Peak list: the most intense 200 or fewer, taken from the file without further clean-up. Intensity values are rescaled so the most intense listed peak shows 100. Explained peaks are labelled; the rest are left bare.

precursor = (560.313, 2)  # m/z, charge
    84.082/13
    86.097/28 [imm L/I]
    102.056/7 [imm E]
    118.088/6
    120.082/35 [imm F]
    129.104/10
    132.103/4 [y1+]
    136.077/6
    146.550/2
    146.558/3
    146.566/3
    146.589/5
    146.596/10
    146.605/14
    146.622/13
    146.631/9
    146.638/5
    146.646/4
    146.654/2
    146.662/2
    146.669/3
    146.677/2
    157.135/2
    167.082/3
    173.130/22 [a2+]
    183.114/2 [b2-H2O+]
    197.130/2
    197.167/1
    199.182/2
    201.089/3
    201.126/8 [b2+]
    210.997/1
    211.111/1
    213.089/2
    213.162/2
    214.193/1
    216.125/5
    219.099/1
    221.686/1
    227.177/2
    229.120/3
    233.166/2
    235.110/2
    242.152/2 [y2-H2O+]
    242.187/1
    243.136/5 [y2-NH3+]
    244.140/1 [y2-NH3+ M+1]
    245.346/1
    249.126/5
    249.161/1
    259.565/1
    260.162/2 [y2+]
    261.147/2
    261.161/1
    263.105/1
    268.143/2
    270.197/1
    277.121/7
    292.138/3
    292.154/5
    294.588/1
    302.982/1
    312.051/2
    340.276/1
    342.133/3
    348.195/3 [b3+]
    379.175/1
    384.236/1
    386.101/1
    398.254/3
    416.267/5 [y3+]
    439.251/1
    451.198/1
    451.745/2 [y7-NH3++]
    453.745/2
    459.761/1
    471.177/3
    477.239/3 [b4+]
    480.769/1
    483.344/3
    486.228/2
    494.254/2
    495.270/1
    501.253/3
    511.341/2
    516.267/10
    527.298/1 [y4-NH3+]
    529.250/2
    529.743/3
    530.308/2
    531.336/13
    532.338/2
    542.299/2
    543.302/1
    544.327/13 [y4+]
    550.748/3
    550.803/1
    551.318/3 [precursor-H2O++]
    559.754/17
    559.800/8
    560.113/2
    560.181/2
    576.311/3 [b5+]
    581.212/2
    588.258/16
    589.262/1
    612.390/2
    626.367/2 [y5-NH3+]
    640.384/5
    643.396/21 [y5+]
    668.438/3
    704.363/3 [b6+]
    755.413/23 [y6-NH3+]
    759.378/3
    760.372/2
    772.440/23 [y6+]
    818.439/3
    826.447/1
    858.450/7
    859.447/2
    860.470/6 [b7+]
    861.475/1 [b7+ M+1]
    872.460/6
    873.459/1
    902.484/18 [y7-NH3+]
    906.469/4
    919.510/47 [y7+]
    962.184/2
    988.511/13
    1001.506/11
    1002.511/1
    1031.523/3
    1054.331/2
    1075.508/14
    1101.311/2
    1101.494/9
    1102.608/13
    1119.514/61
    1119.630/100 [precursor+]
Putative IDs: {"SLFEVQRQL": 0.99}
Calculated mass: 1118.6084 Da
Bonds covered: 7 of 8
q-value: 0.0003
Organism: Homo sapiens
Measured neutral mass: 1118.611 Da
Another precursor seems to contribute: RLQIEDFEA, charge 2, m/z 560.79; its peaks: 219.099 y2+, 270.197 b2+, 398.254 b3+, 511.341 b4+, 640.384 b5+, 1031.523 b8+

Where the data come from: Derived from Homo sapiens. Recorded for this sample: run type: fraction series; strain: SK-N-MC expressing HLA-A*02:01; material: cells; health: Ewing sarcoma; treatment: untreated; extract: HLA class I peptides (bb7.2 immunoprecipitation); fraction: 3. These peptides were analyzed without prior protease digestion. Instrument = Orbitrap Fusion.